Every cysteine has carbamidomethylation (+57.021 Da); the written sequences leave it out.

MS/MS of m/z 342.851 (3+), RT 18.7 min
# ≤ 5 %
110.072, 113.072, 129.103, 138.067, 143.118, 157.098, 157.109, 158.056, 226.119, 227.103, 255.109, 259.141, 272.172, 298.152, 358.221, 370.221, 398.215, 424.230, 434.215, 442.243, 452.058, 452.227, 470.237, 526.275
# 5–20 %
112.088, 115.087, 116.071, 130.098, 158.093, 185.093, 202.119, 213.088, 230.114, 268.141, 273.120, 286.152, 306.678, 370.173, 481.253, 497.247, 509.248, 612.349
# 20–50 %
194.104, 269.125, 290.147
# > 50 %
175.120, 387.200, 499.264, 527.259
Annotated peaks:
112.088  Imm-R-NH3
157.098  internal PS-CO
157.109  y1-H2O+
158.093  y1-NH3+
175.120  y1+
185.093  internal PS
194.104  y3++
213.088  internal PD
268.141  b2-H2O+
269.125  b2-NH3+
273.120  y2-NH3+
286.152  b2+
290.147  y2+
370.173  y3-NH3+
387.200  y3+
398.215  internal RPSG
442.243  a4+
452.227  b4-H2O+
470.237  b4+
499.264  a5+
509.248  b5-H2O+
527.259  b5+
Best match: ERPSGIPDR, probability 99%
Elemental formula: C42H71N15O15
Matched intensity: 83%
Bond coverage: 6 of 8
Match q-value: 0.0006
Precursor neutral mass: 1025.531 Da
Termini: one end was not made by the enzyme
Residues whose order the peaks leave open: E1-R2, P3-S4

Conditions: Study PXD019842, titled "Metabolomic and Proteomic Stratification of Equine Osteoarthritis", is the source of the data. Organism(s): Equus caballus. Proteins were cut into peptides with trypsin. The instrument was Q Exactive.